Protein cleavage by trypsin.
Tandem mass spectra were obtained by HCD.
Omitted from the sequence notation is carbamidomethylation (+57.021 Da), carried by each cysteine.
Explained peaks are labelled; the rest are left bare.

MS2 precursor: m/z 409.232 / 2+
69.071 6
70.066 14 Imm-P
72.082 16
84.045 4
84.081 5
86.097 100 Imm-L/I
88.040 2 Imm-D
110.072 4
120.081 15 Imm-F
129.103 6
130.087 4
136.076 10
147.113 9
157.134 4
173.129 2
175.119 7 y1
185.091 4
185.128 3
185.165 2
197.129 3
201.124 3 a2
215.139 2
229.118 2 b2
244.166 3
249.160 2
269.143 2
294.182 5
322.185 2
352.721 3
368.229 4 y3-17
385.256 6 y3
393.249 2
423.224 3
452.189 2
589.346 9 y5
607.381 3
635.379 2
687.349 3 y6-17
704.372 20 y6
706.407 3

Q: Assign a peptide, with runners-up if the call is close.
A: LDGFPLR
Match confidence: probable
Other possibilities: none

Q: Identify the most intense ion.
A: Ion: Imm-L/I. m/z: 86.097. Corresponds to the immonium ion of leucine or isoleucine.

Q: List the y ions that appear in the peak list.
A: y1, y3, y5 and y6.

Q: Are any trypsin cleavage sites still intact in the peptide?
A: None present.

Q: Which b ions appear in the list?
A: b2.